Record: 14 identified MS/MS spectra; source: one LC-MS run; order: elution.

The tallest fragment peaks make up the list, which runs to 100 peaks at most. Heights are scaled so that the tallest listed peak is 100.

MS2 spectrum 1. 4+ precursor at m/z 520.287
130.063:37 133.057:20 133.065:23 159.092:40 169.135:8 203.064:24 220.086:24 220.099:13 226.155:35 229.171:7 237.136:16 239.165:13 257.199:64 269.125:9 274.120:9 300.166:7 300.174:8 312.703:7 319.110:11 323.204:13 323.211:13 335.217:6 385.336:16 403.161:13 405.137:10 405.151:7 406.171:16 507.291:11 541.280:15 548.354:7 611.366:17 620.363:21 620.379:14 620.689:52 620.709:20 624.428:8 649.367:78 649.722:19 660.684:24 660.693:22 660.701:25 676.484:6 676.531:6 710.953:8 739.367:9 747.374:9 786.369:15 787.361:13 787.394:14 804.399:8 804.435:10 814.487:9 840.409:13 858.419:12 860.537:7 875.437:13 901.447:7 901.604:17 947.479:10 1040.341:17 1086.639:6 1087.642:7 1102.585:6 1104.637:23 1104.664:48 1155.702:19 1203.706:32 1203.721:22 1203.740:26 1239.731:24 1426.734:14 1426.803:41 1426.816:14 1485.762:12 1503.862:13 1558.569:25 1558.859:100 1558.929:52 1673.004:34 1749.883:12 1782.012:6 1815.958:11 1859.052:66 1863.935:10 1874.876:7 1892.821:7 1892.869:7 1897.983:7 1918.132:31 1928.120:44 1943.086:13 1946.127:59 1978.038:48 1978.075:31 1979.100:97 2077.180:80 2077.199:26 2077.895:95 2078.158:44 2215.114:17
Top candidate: VPRLWPRAGAVAERLWSN (prob. 90%)
Assigned peaks:
406.171: y3
804.399: y6
875.437: y7
1102.585: y10
1426.734: y13
1979.100: y17
1104.637: b10
1203.706: b11
1673.004: b15
1859.052: b16
620.363: b16+++
649.367: b17+++
203.064: y2-NH3
787.361: y6-NH3
858.419: y7-NH3
335.217: b3-H2O
1086.639: b10-H2O
169.135: a2
159.092: imm W
1087.642: b10-H2O M+1

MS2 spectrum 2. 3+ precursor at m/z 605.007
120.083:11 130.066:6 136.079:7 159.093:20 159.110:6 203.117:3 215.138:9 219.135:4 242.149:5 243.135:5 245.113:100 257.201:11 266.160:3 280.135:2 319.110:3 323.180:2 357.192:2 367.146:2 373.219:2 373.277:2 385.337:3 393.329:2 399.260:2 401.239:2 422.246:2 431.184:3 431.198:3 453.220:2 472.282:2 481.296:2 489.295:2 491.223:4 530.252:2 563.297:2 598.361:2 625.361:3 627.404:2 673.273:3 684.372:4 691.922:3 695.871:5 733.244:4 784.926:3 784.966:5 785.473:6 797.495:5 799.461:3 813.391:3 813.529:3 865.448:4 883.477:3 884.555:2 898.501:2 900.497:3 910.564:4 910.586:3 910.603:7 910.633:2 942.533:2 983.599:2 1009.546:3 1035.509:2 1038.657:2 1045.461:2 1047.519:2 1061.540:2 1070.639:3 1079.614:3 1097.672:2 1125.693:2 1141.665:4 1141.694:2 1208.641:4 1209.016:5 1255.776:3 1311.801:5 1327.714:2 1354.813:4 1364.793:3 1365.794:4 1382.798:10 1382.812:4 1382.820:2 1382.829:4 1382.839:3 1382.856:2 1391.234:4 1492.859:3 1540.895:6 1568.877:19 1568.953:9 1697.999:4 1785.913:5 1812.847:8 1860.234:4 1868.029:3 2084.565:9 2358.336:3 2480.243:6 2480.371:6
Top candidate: KLAKWVAIQSVSAWPE (prob. 99%)
Assigned peaks:
245.113: y2
431.198: y3
627.404: b5
797.495: b7
399.260: b7++
910.586: b8
1038.657: b9
1125.693: b10
1311.801: b12
1382.812: b13
691.922: b13++
1568.877: b14
784.966: b14++
1364.793: b13-H2O
1365.794: b13-NH3
159.093: imm W
785.473: b14++ M+1

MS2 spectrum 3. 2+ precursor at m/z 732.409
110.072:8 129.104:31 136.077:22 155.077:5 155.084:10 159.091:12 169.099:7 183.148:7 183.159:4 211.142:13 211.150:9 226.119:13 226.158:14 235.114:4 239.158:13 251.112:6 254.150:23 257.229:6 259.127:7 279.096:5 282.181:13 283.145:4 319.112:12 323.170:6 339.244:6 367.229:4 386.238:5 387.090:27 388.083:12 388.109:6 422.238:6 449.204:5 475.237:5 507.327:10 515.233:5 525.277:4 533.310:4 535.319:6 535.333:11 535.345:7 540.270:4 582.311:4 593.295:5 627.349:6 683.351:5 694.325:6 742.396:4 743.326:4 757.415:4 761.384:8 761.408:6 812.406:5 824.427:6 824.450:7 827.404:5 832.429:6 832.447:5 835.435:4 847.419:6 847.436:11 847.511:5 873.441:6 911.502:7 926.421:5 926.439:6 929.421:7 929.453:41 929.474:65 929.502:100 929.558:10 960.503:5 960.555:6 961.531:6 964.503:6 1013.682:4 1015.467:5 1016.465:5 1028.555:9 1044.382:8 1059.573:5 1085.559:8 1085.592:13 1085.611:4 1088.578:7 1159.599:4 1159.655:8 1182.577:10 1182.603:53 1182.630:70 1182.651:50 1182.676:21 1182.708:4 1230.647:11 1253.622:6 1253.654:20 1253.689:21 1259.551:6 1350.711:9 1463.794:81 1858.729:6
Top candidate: LPAPGVPAWAREIS (prob. 99%)
Assigned peaks:
761.384: y6
832.429: y7
929.474: y8
1028.555: y9
1085.559: y10
1182.630: y11
1253.654: y12
1350.711: y13
211.142: b2
282.181: b3
535.319: b6
183.148: a2
507.327: a6
1463.794: p
226.119: internal APG
254.150: internal PGV
323.170: internal PAPG
422.238: internal PAPGV
582.311: internal PAWAR
159.091: imm W

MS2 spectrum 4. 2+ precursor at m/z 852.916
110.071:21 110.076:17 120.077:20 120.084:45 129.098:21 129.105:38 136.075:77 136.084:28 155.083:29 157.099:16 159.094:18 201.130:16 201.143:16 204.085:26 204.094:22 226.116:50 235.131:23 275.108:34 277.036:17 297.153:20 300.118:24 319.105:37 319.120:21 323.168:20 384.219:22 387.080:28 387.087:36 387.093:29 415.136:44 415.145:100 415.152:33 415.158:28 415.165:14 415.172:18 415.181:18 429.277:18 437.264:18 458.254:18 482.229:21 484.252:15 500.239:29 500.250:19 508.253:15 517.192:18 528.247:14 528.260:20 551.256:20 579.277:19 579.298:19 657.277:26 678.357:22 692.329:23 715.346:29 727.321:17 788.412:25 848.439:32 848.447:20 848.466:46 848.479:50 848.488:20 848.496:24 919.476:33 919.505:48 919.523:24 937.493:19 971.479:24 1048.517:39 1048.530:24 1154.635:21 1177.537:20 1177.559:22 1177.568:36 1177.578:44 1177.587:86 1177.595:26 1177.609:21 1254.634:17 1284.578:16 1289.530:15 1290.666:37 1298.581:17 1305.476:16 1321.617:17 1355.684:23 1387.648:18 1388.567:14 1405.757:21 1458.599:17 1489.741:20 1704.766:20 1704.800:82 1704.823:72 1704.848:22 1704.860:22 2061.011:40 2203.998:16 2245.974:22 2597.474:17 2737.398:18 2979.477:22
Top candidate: PSDDIEEAGIVAREFG (prob. 99%)
Assigned peaks:
508.253: y4
579.298: y5
678.357: y6
848.466: y8
919.505: y9
1048.530: y10
1177.587: y11
1290.666: y12
300.118: b3
415.145: b4
657.277: b6
157.099: a2
1704.800: p

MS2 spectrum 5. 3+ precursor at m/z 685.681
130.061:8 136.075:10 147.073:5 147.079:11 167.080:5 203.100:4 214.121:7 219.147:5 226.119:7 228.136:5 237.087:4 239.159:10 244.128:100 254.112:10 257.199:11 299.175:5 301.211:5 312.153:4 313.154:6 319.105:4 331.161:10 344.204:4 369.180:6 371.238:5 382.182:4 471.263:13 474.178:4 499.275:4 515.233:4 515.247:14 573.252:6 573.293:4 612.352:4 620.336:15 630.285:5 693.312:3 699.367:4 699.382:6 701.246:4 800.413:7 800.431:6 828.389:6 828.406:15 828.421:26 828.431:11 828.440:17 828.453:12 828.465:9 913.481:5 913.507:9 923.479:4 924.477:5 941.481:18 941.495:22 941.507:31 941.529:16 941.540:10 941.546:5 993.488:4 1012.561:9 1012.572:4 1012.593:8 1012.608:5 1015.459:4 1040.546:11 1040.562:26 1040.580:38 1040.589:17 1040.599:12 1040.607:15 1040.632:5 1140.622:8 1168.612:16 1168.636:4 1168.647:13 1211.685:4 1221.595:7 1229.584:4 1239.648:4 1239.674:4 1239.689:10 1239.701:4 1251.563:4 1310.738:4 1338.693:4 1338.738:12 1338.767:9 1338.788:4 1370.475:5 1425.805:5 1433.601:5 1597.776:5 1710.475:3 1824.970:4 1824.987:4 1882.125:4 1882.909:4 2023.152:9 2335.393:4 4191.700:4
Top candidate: NVERLSELVQAVSDPSSPQ (prob. 99%)
Assigned peaks:
147.079: y1
244.128: y2
331.161: y3
515.247: y5
630.285: y6
1015.459: y10
214.121: b2
612.352: b5
699.382: b6
828.421: b7
941.507: b8
471.263: b8++
1040.580: b9
1168.636: b10
1239.674: b11
620.336: b11++
1338.738: b12
226.119: y2-H2O
313.154: y3-H2O
923.479: b8-H2O
924.477: b8-NH3
800.431: a7
913.507: a8
1211.685: a11
299.175: internal VQA
369.180: internal PSSP

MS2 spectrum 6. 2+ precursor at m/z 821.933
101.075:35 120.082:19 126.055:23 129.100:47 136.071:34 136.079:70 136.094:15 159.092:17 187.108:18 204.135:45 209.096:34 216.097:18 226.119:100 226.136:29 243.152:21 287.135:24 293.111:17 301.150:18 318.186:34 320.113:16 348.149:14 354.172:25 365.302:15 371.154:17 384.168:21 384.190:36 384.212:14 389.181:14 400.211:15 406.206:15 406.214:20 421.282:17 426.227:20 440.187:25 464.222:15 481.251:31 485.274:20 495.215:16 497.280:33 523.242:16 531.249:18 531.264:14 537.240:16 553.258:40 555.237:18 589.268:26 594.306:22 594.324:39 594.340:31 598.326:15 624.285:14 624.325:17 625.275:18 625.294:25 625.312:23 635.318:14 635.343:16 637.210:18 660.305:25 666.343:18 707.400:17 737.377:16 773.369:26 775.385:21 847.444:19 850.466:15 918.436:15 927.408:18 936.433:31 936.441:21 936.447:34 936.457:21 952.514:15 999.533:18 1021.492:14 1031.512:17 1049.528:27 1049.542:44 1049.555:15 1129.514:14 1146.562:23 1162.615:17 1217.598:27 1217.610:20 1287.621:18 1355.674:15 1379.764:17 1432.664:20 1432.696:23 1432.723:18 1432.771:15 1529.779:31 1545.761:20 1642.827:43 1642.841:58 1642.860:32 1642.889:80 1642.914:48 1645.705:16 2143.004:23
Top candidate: LPSQAFEYILYNKG (prob. 99%)
Assigned peaks:
204.135: y2
594.324: y5
707.400: y6
999.533: y8
1146.562: y9
1217.610: y10
1432.723: y12
1529.779: y13
426.227: b4
497.280: b5
773.369: b7
936.447: b8
1049.528: b9
1162.615: b10
187.108: y2-NH3
301.150: y3-NH3
464.222: y4-NH3
918.436: b8-H2O
1031.512: b9-H2O
1642.841: p
120.082: imm F

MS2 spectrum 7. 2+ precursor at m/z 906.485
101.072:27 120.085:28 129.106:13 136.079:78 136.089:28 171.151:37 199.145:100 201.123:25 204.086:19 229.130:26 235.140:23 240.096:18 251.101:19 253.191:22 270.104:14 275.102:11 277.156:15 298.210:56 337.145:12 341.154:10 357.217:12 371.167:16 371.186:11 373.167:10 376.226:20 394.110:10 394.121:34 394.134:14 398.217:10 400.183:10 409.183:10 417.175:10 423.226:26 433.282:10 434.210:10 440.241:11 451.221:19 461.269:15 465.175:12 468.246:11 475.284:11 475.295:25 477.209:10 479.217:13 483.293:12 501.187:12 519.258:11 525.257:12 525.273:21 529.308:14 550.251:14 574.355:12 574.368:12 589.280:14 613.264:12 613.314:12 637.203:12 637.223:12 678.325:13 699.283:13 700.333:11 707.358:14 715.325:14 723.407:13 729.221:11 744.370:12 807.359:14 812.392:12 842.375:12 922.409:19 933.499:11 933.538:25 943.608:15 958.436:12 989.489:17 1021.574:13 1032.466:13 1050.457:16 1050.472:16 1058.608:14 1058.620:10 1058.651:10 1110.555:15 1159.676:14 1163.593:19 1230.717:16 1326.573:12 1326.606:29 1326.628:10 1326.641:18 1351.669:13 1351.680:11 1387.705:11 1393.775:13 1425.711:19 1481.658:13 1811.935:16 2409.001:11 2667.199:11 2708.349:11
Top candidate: VVVYLQKLDTAYDDLG (prob. 99%)
Assigned peaks:
1351.669: y12
199.145: b2
298.210: b3
461.269: b4
574.355: b5
943.608: b8
1058.620: b9
1159.676: b10
1230.717: b11
1393.775: b12
171.151: a2
433.282: a4
1811.935: p
101.072: imm Q

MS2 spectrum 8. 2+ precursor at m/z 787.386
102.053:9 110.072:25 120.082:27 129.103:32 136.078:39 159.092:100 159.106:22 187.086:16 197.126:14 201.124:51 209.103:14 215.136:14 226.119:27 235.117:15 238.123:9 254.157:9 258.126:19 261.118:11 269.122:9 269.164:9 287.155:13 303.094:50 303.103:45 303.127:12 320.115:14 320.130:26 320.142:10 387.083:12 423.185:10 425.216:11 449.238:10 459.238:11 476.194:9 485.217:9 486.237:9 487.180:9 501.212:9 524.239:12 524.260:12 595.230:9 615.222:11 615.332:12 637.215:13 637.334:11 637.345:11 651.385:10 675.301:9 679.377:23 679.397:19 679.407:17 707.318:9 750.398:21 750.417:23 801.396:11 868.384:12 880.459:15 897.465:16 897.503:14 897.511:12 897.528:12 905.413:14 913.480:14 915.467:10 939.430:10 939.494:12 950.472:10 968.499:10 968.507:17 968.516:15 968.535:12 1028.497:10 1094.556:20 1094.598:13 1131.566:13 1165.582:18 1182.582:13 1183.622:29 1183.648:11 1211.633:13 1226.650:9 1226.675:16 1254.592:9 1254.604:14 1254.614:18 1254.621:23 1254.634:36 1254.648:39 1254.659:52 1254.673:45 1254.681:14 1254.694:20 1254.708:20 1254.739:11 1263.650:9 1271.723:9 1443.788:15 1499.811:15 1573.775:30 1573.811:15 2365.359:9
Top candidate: LLSDLHAFAGSAAWD (prob. 90%)
Assigned peaks:
320.130: y2
679.377: b6
750.417: b7
897.465: b8
449.238: b8++
968.516: b9
1183.622: b12
1254.648: b13
1094.556: b11-H2O
1165.582: b12-H2O
651.385: a6
1226.650: a13
110.072: imm H
120.082: imm F
159.092: imm W

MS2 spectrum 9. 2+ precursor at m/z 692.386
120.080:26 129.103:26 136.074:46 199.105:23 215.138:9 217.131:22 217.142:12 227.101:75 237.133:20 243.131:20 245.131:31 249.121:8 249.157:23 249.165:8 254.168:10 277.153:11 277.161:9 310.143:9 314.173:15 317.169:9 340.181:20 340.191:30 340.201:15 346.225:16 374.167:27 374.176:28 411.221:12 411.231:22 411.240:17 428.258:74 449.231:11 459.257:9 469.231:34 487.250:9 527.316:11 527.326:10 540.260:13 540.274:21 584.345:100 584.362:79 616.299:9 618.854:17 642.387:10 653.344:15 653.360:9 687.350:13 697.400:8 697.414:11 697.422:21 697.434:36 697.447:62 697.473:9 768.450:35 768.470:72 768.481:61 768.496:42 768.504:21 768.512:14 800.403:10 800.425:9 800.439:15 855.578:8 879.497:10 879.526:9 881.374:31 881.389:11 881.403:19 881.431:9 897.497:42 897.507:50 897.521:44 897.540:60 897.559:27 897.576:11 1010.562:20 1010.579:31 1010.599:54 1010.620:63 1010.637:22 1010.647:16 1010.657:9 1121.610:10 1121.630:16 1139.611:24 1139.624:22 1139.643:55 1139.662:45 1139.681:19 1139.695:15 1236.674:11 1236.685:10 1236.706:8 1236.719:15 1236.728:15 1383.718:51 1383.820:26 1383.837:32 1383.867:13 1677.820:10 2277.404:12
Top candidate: FPELEALGVPRVG (prob. 99%)
Assigned peaks:
428.258: y4
527.326: y5
584.345: y6
697.434: y7
768.470: y8
897.521: y9
1010.599: y10
1139.643: y11
1236.685: y12
618.854: y12++
245.131: b2
374.167: b3
487.250: b4
616.299: b5
800.425: b7
411.231: y4-NH3
879.497: y9-H2O
1121.630: y11-H2O
217.131: a2
459.257: a4
314.173: internal LEA
469.231: internal PELE
120.080: imm F

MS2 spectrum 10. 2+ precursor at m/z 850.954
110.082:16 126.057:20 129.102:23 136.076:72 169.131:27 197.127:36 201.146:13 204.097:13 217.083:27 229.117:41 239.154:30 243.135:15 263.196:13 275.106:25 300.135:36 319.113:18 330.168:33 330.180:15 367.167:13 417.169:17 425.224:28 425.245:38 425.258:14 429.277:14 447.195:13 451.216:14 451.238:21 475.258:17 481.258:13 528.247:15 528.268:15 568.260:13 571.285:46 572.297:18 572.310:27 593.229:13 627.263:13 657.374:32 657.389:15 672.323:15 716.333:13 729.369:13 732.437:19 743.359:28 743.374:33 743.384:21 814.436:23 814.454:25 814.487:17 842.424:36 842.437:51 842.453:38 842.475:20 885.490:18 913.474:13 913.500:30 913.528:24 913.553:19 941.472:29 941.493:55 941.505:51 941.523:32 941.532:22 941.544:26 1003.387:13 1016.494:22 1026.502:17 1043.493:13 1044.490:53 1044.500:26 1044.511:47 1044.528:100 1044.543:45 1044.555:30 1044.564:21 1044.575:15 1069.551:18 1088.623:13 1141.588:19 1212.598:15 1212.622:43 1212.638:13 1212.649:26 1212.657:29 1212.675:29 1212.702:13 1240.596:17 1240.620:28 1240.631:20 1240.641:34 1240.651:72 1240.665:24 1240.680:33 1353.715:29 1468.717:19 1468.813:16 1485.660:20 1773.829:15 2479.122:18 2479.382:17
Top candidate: IGRDETAVVCPVIDTI (prob. 90%)
Assigned peaks:
657.389: y6
571.285: b5
672.323: b6
743.374: b7
842.437: b8
941.505: b9
1044.511: b10
1141.588: b11
1240.631: b12
1353.715: b13
330.168: y3-H2O
1026.502: b10-H2O
1212.638: a12

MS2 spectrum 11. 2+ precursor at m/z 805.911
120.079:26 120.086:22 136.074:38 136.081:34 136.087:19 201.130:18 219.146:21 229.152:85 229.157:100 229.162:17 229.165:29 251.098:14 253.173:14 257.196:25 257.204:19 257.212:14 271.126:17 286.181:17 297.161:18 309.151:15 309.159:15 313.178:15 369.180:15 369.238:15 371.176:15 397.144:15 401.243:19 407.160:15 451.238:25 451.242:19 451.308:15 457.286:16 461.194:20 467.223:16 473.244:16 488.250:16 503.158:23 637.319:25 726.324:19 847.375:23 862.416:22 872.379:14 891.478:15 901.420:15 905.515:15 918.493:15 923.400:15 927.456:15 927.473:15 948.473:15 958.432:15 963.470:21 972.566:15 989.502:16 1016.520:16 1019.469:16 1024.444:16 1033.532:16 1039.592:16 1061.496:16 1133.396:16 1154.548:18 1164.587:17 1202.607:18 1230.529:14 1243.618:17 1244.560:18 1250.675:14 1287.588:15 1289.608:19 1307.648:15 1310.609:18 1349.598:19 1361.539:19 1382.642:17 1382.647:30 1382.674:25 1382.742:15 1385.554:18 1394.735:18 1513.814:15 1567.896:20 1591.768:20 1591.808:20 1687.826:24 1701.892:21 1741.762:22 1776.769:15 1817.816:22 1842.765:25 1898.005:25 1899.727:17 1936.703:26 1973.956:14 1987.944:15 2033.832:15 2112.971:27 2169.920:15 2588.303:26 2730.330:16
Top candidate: ESGFKIAETAFSGGPL (prob. 85%)
Assigned peaks:
229.157: y2
286.181: y3
1394.735: y14
862.416: b8
963.470: b9
1382.647: b14
473.244: b9-H2O++
1016.520: b10-H2O
1307.648: b13-H2O
120.079: imm F

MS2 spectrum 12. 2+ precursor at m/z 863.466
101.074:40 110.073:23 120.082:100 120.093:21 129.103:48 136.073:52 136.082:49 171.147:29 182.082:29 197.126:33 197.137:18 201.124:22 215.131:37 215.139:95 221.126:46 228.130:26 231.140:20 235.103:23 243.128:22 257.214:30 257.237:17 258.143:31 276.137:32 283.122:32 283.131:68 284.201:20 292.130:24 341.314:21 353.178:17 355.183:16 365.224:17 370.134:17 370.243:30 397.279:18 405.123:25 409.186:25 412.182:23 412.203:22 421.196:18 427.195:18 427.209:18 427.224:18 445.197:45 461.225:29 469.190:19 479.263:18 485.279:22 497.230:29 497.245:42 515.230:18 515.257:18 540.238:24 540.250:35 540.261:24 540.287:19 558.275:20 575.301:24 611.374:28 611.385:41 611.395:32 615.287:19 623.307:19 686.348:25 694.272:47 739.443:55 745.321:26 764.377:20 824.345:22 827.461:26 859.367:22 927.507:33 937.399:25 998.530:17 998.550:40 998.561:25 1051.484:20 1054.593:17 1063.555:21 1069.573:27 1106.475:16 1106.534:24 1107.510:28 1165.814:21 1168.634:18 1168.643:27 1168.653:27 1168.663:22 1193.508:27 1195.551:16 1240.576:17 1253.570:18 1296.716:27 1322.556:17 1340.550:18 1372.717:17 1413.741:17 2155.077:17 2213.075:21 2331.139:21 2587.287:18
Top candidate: EISDIGAKIAAVQFTY (prob. 99%)
Assigned peaks:
182.082: y1
283.131: y2
1168.634: y11
445.197: b4
558.275: b5
615.287: b6
686.348: b7
927.507: b9
998.550: b10
1069.573: b11
1168.653: b12
1296.716: b13
412.182: y3-H2O
540.250: y4-H2O
540.261: b5-H2O
215.139: a2
370.243: internal IGAK
120.082: imm F
136.073: imm Y

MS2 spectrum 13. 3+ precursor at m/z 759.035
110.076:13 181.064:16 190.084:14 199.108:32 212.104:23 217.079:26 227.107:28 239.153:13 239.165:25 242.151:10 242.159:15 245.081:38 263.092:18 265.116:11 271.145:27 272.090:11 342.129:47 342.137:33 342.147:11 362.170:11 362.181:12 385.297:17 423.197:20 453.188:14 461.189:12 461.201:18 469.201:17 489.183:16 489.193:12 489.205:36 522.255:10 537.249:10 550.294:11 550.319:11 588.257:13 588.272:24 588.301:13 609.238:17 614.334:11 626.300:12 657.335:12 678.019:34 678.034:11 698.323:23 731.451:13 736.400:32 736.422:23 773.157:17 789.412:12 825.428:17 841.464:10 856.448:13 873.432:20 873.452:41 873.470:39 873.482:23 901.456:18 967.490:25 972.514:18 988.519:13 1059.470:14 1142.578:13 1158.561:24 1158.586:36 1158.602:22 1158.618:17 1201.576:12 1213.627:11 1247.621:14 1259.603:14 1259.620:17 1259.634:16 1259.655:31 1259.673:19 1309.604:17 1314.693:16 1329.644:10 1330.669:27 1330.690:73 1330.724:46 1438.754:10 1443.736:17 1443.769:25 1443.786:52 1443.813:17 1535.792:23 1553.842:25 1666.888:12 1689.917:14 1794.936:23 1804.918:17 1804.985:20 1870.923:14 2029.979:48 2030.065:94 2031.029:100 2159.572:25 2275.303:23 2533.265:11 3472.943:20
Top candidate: DEPEDFVIATGEVHSVREFV (prob. 99%)
Assigned peaks:
550.294: y4
736.400: y6
873.452: y7
972.514: y8
1158.586: y10
1259.634: y11
1330.669: y12
1443.769: y13
1689.917: y15
1804.918: y16
967.490: y17++
2031.029: y18
245.081: b2
342.129: b3
856.448: y7-NH3
657.335: y12-NH3++
217.079: a2
362.170: internal DFV
423.197: internal GEVH
489.193: internal PEDF

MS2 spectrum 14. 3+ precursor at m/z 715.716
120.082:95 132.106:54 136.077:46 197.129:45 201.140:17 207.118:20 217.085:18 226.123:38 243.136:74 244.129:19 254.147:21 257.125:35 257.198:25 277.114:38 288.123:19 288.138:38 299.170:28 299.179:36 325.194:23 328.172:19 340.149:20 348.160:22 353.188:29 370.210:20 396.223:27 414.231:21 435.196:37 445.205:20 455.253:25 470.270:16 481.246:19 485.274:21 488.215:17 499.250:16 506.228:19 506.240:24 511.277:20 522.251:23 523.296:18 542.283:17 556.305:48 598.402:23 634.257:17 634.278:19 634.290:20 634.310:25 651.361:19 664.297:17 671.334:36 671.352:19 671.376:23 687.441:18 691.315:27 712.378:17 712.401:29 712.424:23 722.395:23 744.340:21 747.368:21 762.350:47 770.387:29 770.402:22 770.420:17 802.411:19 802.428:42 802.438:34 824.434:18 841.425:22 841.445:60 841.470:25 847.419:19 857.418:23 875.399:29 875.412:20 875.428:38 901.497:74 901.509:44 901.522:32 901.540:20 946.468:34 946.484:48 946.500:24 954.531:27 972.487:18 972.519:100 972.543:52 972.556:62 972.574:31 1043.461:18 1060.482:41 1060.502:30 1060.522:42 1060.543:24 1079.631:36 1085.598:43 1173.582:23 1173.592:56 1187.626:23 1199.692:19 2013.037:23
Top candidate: ASFEAQGALANIAVDKANLEI (prob. 99%)
Assigned peaks:
802.428: y7
901.497: y8
972.543: y9
435.196: b4
506.228: b5
634.278: b6
691.315: b7
762.350: b8
875.428: b9
946.468: b10
1060.502: b11
1173.592: b12
243.136: y2-H2O
470.270: y4-H2O
542.283: y5-NH3
954.531: y9-H2O
288.138: b3-H2O
488.215: b5-H2O
744.340: b8-H2O
857.418: b9-H2O
1043.461: b11-NH3
257.125: internal AQG
299.170: internal LAN
370.210: internal QGAL
120.082: imm F

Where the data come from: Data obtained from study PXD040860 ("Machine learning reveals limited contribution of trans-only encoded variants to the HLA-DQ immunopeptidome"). The sample under study is from Homo sapiens. No enzymatic digestion preceded the measurement of these peptides. Spectra from TripleTOF 5600.